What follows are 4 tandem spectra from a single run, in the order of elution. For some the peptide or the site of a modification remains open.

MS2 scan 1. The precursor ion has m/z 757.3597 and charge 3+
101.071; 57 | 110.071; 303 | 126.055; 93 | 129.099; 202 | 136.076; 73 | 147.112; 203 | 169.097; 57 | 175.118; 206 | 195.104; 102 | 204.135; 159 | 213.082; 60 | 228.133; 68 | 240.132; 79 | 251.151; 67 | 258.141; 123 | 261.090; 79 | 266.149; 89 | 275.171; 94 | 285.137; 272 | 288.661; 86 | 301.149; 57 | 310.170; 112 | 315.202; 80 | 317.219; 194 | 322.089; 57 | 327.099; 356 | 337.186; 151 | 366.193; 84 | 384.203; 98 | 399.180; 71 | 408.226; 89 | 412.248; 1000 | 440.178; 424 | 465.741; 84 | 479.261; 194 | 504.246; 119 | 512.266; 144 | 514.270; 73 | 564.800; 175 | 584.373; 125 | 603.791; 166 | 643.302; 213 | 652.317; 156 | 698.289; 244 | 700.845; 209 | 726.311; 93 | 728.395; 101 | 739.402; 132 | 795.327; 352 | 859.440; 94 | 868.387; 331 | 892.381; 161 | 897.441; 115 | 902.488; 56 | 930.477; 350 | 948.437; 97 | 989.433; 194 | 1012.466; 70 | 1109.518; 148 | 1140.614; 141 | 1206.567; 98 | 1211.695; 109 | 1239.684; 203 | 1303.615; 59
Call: MEEPPAAAAPPPPN[Deamidated]GAGGAGDPPAK at M+2
Est. probability: 0.70
Matched peaks:
147.112 y(1)
315.202 y(3)
412.248 y(4)
897.441 y(11)
1012.466 y(12)
1109.518 y(13)
1206.567 y(14)
603.791 y(14)++
1303.615 y(15)
652.317 y(15)++
700.845 y(16)++
261.090 b(2)
726.311 b(7)
868.387 b(9)
643.302 y(15)-H2O++
240.132 internal PAA
266.149 internal PPA
337.186 internal PPAA
408.226 internal PPAAA
479.261 internal PPAAAA
504.246 internal PPPPN[Deamidated]

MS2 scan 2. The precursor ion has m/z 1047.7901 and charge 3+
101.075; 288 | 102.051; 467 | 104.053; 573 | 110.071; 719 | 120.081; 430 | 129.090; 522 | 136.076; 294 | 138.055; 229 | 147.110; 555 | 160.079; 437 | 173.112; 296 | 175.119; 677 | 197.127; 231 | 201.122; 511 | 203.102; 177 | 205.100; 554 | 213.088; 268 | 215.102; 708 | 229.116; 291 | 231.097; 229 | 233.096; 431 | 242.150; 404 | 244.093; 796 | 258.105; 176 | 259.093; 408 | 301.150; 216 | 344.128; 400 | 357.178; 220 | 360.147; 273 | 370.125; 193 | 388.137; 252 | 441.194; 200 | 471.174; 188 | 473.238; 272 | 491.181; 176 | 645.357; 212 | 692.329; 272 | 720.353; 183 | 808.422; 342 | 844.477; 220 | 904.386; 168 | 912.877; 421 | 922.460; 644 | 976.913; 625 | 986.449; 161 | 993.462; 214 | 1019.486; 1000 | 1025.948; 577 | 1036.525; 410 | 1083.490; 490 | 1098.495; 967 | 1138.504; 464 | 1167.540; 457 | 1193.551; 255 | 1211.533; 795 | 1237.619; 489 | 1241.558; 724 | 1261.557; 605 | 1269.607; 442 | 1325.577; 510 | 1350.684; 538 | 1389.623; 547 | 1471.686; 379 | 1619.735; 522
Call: MTEEEVEQLVAGHEDSN[Deamidated]GC[Methylthio]INYEELVR at M+1
Est. probability: 0.90
Matched peaks:
175.119 y(1)
645.357 y(5)
808.422 y(6)
922.460 y(7)
1241.558 y(10)
912.877 y(15)++
976.913 y(17)++
1211.533 y(21)++
1325.577 y(23)++
233.096 b(2)
491.181 b(4)
1138.504 y(20)-NH3++
344.128 b(3)-H2O
205.100 a(2)
357.178 internal VEQ
370.125 internal EEE-H2O
388.137 internal EEE
104.053 M immonium
110.071 H immonium
136.076 Y immonium

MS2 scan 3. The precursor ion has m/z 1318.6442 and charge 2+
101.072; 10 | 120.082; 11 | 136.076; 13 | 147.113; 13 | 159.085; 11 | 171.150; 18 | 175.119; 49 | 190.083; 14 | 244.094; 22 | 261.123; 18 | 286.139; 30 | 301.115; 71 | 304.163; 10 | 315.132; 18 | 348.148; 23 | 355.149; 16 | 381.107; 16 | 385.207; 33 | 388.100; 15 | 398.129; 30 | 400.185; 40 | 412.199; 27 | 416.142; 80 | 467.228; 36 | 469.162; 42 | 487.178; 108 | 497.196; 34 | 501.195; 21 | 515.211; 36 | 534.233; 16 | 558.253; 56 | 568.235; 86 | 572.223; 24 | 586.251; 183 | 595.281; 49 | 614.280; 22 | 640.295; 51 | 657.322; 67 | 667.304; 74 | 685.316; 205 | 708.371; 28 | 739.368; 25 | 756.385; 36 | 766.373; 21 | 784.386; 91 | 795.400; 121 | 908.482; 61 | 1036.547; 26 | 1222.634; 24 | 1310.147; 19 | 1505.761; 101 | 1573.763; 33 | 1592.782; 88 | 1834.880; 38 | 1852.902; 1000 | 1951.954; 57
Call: VVN[Deamidated]GQDAVPYSWPWQISLQYER
Est. probability: 0.90
Matched peaks:
175.119 y(1)
304.163 y(2)
467.228 y(3)
595.281 y(4)
708.371 y(5)
795.400 y(6)
908.482 y(7)
1036.547 y(8)
1222.634 y(9)
1505.761 y(11)
1592.782 y(12)
1852.902 y(14)
1951.954 y(15)
614.280 b(6)
685.316 b(7)
784.386 b(8)
1834.880 y(14)-H2O
667.304 b(7)-H2O
766.373 b(8)-H2O
171.150 a(2)
657.322 a(7)
756.385 a(8)
1310.147 prec-NH3++
244.094 internal QD
261.123 internal PY
286.139 internal DAV
301.115 internal N[Deamidated]GQ
315.132 internal QDA
400.185 internal VN[Deamidated]GQ
412.199 internal PWQ
416.142 internal N[Deamidated]GQD
534.233 internal PYSW
101.072 Q immonium
136.076 Y immonium

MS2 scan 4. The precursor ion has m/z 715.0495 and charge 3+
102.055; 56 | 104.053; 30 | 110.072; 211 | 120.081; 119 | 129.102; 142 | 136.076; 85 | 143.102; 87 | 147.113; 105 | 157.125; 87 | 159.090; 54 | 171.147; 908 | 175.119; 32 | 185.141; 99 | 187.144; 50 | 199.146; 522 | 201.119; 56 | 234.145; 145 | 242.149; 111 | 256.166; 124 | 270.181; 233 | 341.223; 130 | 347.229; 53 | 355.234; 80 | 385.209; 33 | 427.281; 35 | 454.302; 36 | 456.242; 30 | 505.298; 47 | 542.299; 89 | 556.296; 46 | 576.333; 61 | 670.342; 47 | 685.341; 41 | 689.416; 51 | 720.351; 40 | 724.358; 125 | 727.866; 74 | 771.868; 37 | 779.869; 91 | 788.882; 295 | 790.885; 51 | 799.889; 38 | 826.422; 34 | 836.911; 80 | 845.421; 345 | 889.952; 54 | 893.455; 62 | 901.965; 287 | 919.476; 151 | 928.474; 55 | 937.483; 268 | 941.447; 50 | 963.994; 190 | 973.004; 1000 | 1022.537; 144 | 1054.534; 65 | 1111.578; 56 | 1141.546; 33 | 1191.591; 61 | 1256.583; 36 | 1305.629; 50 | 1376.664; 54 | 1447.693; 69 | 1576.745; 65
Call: VVAALIEAANHIDDIAGTLSK with a sodium ion in place of a proton (+21.982 Da) (unlocalised)
Est. probability: 0.90
Matched peaks:
147.113 y(1)
234.145 y(2)
347.229 y(3)
505.298 y(5)
576.333 y(6)
689.416 y(7)
826.422 y(8)
941.447 y(9)
1054.534 y(10)
1191.591 y(11)
1305.629 y(12)
1376.664 y(13)
1447.693 y(14)
724.358 y(14)++
1576.745 y(15)
788.882 y(15)++
845.421 y(16)++
901.965 y(17)++
937.483 y(18)++
973.004 y(19)++
1022.537 y(20)++
199.146 b(2)
270.181 b(3)
341.223 b(4)
454.302 b(5)
727.866 b(14)++
129.102 y(1)-H2O
779.869 y(15)-H2O++
836.911 y(16)-NH3++
893.455 y(17)-NH3++
928.474 y(18)-H2O++
963.994 y(19)-H2O++
889.952 b(18)-H2O++
171.147 a(2)
242.149 internal VAA
256.166 internal AAL
355.234 internal VAAL
385.209 internal IEAA
102.055 E immonium
110.072 H immonium

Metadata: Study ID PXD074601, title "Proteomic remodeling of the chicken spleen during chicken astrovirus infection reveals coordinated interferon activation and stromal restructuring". The specimen is from Gallus gallus. Experimental condition: strain: specific-pathogen-free White Leghorn; material: spleen; time: 4 days post-infection. Protease used: trypsin. Analysis was carried out on Q Exactive.